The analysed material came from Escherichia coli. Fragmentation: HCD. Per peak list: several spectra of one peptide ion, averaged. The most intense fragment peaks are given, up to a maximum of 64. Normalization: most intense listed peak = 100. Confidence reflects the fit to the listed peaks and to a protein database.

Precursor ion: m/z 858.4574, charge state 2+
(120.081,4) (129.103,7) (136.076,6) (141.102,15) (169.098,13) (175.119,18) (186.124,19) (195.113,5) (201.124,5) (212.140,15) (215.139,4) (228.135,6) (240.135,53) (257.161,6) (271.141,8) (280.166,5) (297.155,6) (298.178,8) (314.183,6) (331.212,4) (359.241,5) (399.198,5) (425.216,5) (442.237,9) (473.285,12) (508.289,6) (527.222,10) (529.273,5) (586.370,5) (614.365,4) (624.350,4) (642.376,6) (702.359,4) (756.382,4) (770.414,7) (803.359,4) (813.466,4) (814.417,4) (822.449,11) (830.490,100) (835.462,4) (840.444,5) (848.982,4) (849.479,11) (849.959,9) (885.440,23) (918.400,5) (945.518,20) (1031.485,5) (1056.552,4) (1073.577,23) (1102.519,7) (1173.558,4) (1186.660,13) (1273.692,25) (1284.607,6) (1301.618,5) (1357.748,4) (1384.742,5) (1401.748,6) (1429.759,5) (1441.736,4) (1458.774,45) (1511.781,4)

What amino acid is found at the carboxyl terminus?
Arginine (R).

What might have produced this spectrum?
AK(+58.01)GQSLQDPFLNALR
Probability: 99%

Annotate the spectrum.
120.081 imm. F; 175.119 y1; 201.124 internal SL; 228.135 internal LN; 240.135 b2-H2O; 297.155 b3-H2O; 359.241 y3; 425.216 b4-H2O; 473.285 y4; 586.370 y5; 813.466 y7-NH3; 830.490 y7; 945.518 y8; 1056.552 y9-NH3; 1073.577 y9; 1186.660 y10; 1273.692 y11; 1401.748 y12; 1441.736 y13-NH3; 1458.774 y13

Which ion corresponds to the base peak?
The peak at m/z 830.490 is y7: the last 7 residues (PFLNALR), charge 1+.

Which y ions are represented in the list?
y1, y3, y4, y5, y7, y8, y9, y10, y11, y12 and y13.

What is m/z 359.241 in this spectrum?
What appears at m/z 359.241 is y3, namely the last 3 residues (ALR), charge 1+.

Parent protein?
RNA-binding protein Hfq (hfq, P0A6X3), residues 2 to 16.